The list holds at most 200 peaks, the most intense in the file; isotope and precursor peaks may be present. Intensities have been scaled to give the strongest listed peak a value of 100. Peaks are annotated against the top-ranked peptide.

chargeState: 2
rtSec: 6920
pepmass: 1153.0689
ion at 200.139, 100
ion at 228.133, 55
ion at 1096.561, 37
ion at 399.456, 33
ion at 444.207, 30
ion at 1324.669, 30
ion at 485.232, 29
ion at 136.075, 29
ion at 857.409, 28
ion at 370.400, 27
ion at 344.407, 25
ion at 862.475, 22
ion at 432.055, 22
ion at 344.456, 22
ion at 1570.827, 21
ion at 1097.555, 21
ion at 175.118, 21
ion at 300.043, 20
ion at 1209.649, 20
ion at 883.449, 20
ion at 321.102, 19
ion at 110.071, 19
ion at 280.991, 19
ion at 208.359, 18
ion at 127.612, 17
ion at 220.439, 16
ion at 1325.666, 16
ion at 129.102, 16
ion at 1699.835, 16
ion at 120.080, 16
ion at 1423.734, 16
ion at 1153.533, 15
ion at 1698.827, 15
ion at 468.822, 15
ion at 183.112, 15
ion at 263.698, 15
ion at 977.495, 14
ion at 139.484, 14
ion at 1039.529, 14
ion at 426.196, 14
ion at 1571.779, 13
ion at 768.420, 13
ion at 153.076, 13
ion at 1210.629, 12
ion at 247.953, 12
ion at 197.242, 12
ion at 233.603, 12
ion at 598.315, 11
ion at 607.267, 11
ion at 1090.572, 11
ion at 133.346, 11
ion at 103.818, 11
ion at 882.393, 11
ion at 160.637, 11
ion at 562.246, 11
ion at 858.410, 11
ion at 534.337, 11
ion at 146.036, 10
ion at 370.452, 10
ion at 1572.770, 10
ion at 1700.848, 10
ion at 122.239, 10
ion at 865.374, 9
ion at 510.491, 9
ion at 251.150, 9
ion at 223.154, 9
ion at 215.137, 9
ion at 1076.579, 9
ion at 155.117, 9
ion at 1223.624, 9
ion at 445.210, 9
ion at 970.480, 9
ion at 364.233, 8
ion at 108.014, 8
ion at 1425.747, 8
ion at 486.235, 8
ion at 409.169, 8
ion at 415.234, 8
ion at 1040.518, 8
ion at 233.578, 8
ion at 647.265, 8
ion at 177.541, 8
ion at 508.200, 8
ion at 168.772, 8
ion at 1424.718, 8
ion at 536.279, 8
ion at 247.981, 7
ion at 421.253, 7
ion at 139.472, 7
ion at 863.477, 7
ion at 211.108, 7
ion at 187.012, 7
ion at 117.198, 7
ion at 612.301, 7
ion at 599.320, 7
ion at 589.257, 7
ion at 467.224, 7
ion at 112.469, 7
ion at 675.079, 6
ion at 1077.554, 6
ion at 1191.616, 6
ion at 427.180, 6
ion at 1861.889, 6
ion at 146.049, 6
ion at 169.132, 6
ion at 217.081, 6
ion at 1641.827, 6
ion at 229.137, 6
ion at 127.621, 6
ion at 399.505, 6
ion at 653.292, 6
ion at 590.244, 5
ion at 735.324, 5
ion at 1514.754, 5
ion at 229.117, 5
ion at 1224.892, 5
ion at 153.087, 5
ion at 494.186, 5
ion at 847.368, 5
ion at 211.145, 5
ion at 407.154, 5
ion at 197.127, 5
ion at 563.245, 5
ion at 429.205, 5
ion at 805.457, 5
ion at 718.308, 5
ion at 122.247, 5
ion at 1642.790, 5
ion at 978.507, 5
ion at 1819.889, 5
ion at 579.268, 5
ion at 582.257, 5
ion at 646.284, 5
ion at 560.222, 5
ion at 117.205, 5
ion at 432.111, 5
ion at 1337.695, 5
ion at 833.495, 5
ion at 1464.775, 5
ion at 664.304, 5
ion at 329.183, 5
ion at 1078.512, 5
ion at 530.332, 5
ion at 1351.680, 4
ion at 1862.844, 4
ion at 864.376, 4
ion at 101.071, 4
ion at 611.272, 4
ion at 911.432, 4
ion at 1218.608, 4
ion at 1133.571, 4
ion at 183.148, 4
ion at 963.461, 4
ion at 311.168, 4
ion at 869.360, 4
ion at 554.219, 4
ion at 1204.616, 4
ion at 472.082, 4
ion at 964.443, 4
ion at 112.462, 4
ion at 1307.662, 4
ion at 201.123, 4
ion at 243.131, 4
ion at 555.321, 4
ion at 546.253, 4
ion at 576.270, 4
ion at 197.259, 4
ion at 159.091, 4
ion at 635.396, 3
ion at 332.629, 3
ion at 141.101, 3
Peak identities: 110.07 is imm H; 120.08 is imm F; 136.08 is imm Y; 197.13 is LT-H2O internal; 200.14 is a2; 201.12 is DL-CO internal; 211.11 is b2-NH3; 215.14 is LT internal; 217.08 is y2-H2O; 223.15 is LH-CO internal; 228.13 is b2; 229.12 is DL internal; 229.14 is b2 iso1; 251.15 is LH internal; 311.17 is b3-H2O; 329.18 is b3; 364.23 is LLH internal; 407.15 is DYGA internal; 421.25 is GLLH internal; 426.20 is b4-H2O; 427.18 is b4-NH3; 444.21 is b4; 445.21 is b4 iso1; 467.22 is y4-H2O; 485.23 is y4; 486.24 is y4 iso1; 589.26 is b5-H2O; 590.24 is b5-NH3; 598.32 is y5; 599.32 is y5 iso1; 607.27 is b5; 646.28 is b6-H2O; 647.27 is b6-NH3; 718.31 is b7-NH3; 735.32 is b7; 768.42 is y7; 864.38 is b8-H2O; 865.37 is b8-NH3; 882.39 is b8; 883.45 is y8; 963.46 is b9-H2O; 964.44 is b9-NH3; 970.48 is b19-H2O 2+; 1039.53 is y10; 1077.55 is b21-H2O 2+; 1096.56 is y11; 1097.56 is y11 iso1; 1191.62 is y12-H2O; 1209.65 is y12; 1324.67 is y13; 1325.67 is y13 iso1; 1423.73 is y14; 1641.83 is y16
First choice: NLTDYGAFVDLGGVDGLLHITD
How sure: very high
Mods: none
Chemical formula: C103H157N25O35
Monoisotopic mass: 2304.1274 Da
Explained intensity: 40%
Bonds covered: 15 of 21
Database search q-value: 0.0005
Neutral mass: 2304.123 Da
Order not shown by the fragments: N1-L2, G13-V14, G16-L17, H19-D22

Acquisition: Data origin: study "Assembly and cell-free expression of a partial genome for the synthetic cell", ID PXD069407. The protease used was trypsin. Analysis was carried out on Q Exactive.